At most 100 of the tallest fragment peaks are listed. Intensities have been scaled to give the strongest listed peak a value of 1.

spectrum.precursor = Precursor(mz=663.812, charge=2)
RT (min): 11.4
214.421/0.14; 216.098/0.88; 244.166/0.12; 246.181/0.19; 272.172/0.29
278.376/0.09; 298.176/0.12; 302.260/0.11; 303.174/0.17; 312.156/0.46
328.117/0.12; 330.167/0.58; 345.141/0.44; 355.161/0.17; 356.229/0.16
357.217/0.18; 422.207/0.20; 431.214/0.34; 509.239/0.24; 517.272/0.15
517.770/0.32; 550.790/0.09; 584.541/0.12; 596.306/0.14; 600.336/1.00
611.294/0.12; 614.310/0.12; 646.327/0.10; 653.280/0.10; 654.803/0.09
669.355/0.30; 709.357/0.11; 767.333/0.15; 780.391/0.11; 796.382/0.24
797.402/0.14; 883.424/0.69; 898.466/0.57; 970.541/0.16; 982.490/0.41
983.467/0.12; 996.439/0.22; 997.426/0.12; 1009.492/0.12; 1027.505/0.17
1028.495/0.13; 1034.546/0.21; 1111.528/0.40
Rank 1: SQEVSSK[+72.0211]SGSMK
Posterior probability: 0.90
Intensity explained: 34%; Backbone bonds with an ion: 7 of 11; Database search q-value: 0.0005; Taxon: Homo sapiens
Fragment assignments: b2 (216.10), b3-17 (328.12), b3 (345.14), y4 (422.21), y5 (509.24), y11-18^2 (611.29), parent-18^2 (654.80), y6 (709.36), y7 (796.38), y8 (883.42), y9 (982.49), y10 (1111.53)

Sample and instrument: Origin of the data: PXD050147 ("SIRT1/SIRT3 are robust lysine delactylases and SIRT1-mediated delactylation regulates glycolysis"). Taxonomy: Homo sapiens. Experimental condition: strain: HepG2; material: cells; health: hepatoblastoma; genotype: SIRT1 knockout; extract: lysine lactylation peptide enrichment (pan anti-Kla). Enzyme used for proteolysis: trypsin. Peptides were fragmented with HCD and the spectra were recorded on Q Exactive HF.